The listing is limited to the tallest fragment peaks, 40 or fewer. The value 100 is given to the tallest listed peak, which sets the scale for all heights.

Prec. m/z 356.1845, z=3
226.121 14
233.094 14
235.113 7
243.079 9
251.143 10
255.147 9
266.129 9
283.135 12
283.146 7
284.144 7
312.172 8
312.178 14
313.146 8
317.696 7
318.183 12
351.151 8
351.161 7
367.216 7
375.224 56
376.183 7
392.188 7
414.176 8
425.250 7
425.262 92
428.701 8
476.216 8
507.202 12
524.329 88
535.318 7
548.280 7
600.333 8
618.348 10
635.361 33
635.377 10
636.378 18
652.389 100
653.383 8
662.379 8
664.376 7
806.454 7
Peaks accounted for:
* 312.178 = y2+ +HR
* 425.262 = y3+ +I
* 524.329 = y4+ +V
* 652.389 = y5+ +Q
* 375.224 = y6++ +P
* 635.361 = y5-NH3+
* 318.183 = y5-NH3++
* 243.079 = b2-H2O+
* 233.094 = a2+
* 226.121 = int(PQ)
Interpretation: EMGPQVIHR, probability 0.99
Mods: none
Monoisotopic mass: 1065.5389 Da
Error: -6.8 ppm
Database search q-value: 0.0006
Protein match: Actin, cytoplasmic 2 (NEF87_003313, A0ABY6HUK8)
Residues: 367-375
Protein's organism: Candidatus Lokiarchaeum

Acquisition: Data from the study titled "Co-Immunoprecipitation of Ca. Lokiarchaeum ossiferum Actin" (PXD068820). Organism(s): Candidatus Lokiarchaeum ossiferum. The sample: material: formaldehyde-crosslinked cell lysate; treatment: anti-Lokiactin antibody pull-down; extract: immunoprecipitation, on-bead digest. The enzyme used for digestion was trypsin. Acquired on timsTOF HT.